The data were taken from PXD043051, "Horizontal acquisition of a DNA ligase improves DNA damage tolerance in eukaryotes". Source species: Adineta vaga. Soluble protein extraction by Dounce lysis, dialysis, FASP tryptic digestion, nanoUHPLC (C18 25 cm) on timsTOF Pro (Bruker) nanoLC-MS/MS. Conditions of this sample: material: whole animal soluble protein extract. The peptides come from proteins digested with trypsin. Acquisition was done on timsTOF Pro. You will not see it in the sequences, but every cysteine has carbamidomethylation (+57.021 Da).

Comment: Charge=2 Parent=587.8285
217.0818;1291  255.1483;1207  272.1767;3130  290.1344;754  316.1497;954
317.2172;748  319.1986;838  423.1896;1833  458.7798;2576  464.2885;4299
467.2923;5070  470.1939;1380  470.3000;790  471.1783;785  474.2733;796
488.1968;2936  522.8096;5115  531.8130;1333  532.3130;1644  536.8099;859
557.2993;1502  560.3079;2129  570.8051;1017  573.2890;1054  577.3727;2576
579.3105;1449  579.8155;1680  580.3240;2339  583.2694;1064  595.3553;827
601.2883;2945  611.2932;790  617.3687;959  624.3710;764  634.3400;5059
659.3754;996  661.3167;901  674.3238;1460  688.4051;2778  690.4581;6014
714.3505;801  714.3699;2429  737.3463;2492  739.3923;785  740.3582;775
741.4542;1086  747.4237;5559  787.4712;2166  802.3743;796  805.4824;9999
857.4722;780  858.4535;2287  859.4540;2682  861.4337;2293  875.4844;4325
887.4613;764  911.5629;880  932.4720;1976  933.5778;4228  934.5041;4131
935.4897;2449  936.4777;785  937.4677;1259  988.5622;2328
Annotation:
319.1986 → y(3) +ATK
634.3400 → y(6) +SEV
747.4237 → y(7) +L
875.4844 → y(8) +Q
988.5622 → y(9) +L
857.4722 → y(8)-H2O
858.4535 → y(8)-NH3
740.3582 → b(6)-NH3
272.1767 → a(2)
579.3105 → parent-NH3++
579.8155 → parent-NH3++ iso1
Proposed sequence: WLQLSEVATK
Match probability: 0.99
Mods: none
Molecular formula: C54H87N13O16
Calculated monoisotopic mass: 1173.6394 Da
Bond coverage: 5 of 9
Source protein: Beta'-coat protein (B5AH80)
Location: 702-711
Neutral mass: 1173.642 Da
Stretches of unproven order: S5-V7, A8-K10